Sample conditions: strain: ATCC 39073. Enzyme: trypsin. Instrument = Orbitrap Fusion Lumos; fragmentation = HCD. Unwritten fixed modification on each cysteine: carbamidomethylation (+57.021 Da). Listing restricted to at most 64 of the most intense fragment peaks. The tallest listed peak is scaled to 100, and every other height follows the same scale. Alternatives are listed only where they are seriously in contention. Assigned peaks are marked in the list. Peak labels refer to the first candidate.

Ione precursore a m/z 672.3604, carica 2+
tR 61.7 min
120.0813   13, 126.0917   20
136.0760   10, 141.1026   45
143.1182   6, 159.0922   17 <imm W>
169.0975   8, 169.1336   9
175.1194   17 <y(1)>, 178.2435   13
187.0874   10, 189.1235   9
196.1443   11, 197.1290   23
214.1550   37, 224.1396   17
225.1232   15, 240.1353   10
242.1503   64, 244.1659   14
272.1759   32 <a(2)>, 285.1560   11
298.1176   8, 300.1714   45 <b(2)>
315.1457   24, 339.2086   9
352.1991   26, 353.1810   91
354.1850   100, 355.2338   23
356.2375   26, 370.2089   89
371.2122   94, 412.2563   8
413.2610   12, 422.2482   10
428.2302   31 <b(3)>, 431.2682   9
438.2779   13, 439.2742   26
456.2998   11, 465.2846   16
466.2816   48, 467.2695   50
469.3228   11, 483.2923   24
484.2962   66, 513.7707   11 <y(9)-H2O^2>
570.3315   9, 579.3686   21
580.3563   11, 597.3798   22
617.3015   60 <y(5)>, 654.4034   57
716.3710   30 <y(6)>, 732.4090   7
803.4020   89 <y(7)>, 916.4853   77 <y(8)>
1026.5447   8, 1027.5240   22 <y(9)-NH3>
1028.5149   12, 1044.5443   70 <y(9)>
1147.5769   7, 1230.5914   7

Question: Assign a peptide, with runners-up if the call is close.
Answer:
- IWQLSVGEQQR (firm, 99%)

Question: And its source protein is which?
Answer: Nucleoside ABC transporter ATP-binding protein (Moth_1952, Q2RH39), residues 137 to 147 (shared; other genes: 2).

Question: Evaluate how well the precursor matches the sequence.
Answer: With a calculated m/z of 672.3570, the error comes to +5.1 ppm.

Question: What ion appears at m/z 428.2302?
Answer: Peak at m/z 428.2302, assigned b(3): the first 3 residues (IWQ), charge 1+.

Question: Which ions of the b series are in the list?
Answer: b2 and b3.